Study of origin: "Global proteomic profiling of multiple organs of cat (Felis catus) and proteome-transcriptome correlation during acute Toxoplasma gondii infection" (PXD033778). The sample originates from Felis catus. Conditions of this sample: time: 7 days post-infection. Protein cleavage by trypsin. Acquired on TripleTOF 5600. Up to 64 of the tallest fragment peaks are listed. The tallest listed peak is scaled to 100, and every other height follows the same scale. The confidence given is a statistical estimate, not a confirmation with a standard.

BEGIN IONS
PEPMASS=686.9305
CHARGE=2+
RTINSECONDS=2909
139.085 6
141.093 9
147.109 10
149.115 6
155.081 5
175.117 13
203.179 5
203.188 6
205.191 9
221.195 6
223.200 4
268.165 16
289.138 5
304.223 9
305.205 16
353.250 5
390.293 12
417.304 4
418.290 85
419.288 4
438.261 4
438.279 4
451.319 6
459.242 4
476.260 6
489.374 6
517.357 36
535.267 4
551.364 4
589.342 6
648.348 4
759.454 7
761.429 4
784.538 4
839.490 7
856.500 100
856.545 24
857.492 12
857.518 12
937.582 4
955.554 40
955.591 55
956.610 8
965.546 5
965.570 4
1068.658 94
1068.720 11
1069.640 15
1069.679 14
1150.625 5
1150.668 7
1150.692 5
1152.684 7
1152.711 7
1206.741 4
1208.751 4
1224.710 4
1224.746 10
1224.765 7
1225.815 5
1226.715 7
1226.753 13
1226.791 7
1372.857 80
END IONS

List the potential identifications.
[iTRAQ8plex]-IVPGIIGLMR
ID confidence: 99%

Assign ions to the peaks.
y1 at 175.117, y4 at 476.260, y5 at 589.342, y7 at 759.454, y8 at 856.500, y9 at 955.591, b1 at 418.290, b2 at 517.357, b5 at 784.538, y2-NH3 at 289.138, y4-NH3 at 459.242, y8-NH3 at 839.490, a1 at 390.293, a2 at 489.374, precursor at 1372.857, int. PGI at 268.165